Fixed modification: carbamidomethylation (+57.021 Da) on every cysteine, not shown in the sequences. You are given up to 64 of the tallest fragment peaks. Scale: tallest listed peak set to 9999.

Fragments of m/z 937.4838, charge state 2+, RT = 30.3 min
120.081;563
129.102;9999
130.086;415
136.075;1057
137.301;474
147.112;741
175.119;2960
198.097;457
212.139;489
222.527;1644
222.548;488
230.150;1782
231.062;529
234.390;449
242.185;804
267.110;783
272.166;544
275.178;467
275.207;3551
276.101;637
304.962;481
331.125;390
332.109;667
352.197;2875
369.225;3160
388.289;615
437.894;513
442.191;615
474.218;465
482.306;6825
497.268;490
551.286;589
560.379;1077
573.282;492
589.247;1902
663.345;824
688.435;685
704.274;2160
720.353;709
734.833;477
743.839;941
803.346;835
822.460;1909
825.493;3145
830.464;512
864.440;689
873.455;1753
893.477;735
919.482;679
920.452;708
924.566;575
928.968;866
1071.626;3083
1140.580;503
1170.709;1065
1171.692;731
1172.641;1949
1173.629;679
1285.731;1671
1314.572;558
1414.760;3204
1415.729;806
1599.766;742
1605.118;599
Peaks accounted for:
ion	m/z
y(1) +K	147.112
y(2) +K	275.207
y(3) +I	388.289
y(5) +TA	560.379
y(6) +Q	688.435
y(7) +H	825.493
y(8) +V	924.566
y(9) +F	1071.626
y(10) +V	1170.709
y(11) +D	1285.731
y(12) +E	1414.760
y(14)++ +TK	822.460
b(2) +N[Deamidated]D	231.062
b(3) +T	332.109
b(5) +KE	589.247
b(6) +D	704.274
b(7) +V	803.346
b(11)	1314.572
b(13)++ +TA	743.839
b(14) +I	1599.766
b(15)++ +K	864.440
y(1)-H2O	129.102
y(1)-NH3	130.086
b(4)-H2O	442.191
b(13)-H2O++	734.833
precursor-NH3++	928.968
int DTKE	474.218
immonium F	120.081
Sequence: N[Deamidated]DTKEDVFVHQTAIKK
Match confidence: 0.98
Next best: none
Chemical formula: C82H132N22O28
Theoretical neutral mass: 1872.9581 Da
Precursor error: -2.7 ppm
Share of listed intensity explained: 52%
Bond coverage: 13 of 15
Order not fixed by the main ion series: N1-D2, T12-A13

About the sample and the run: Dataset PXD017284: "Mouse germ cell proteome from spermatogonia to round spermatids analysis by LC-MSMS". This one is from Mus musculus. Sample conditions: material: male germ cells; time: round spermatids; fraction: fraction 1. Digestion enzyme: trypsin. Fragmentation by HCD; spectra measured on Q Exactive HF.